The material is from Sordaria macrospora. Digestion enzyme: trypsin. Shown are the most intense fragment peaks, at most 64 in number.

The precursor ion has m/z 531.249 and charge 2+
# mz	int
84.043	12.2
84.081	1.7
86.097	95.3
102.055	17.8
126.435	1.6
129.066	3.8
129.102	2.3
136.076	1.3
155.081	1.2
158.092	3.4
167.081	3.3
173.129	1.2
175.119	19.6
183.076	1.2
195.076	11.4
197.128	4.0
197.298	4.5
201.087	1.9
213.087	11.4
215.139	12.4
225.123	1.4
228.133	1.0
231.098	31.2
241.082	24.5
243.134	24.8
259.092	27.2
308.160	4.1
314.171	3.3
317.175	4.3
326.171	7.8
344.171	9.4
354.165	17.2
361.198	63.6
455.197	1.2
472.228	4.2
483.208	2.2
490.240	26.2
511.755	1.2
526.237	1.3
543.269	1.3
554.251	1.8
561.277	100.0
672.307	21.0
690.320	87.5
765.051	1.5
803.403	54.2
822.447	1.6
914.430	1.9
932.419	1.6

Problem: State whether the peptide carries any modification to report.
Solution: No, nothing to report.

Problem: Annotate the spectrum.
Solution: 175.119 = y1; 361.198 = y2; 490.240 = y3; 561.277 = y4; 690.320 = y5; 803.403 = y6; 259.092 = b2; 158.092 = y1-NH3; 344.171 = y2-NH3; 472.228 = y3-H2O; 543.269 = y4-H2O; 672.307 = y5-H2O; 914.430 = y7-H2O; 241.082 = b2-H2O; 354.165 = b3-H2O; 483.208 = b4-H2O; 554.251 = b5-H2O; 102.055 = a1; 231.098 = a2; 183.076 = internal-EA-H2O; 201.087 = internal-EA; 215.139 = internal-EL-CO; 225.123 = internal-EL-H2O; 243.134 = internal-EL; 314.171 = internal-LEA; 84.043 = Imm-E-H2O; 86.097 = Imm-L/I

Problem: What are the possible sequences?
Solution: EELEAEWR [0.99]

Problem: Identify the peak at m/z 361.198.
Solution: The ion y2 accounts for m/z 361.198: the last 2 residues (WR), charge 1+.

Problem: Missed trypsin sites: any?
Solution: Zero.